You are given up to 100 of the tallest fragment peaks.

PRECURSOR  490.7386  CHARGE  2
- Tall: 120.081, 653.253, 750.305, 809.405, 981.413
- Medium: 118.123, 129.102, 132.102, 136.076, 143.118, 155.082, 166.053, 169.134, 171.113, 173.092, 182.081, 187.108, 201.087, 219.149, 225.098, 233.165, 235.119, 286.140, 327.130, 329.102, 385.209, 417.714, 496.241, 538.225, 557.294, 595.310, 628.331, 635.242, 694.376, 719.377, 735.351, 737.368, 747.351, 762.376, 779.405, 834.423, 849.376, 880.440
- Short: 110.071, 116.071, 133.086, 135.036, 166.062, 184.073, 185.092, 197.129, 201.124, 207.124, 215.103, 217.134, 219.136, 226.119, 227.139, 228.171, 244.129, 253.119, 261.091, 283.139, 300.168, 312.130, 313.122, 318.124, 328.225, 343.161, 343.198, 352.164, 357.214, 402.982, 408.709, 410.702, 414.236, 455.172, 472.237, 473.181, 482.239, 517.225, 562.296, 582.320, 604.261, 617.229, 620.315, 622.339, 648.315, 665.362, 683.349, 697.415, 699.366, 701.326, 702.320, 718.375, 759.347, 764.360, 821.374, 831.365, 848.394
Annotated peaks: 132.10 = y1, 328.23 = y3, 225.10 = b2, 312.13 = b3, 538.23 = b5, 653.25 = b6, 327.13 = b6²⁺, 750.31 = b7, 849.38 = b8, 635.24 = b6-H2O, 318.12 = b6-H2O²⁺, 831.37 = b8-H2O, 821.37 = a8, 110.07 = imm H
Proposed sequence: HSSPEDPVL
Confidence: very strong, 99%
Modifications: none | Chemical formula: C42H65N11O16 | Theoretical neutral mass: 979.4611 Da | Error: +1.6 ppm | Share of listed intensity explained: 25% | Cleavages seen: 6 of 8 | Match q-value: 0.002 | Protein: Phosphatidylinositol 4,5-bisphosphate 5-phosphatase A (INPP5J, Q15735) | Protein's organism: Homo sapiens | Order not fixed by the main ion series: H1-S2, P4-E5

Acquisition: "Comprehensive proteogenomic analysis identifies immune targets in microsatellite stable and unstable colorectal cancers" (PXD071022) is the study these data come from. This one is from Homo sapiens. Sample details: material: primary tumor tissue (rectum); clinical group: rectum adenocarcinoma; extract: HLA class I peptides (W6/32 immunoprecipitation). No protease was added before measurement. Acquisition instrument: Orbitrap Ascend.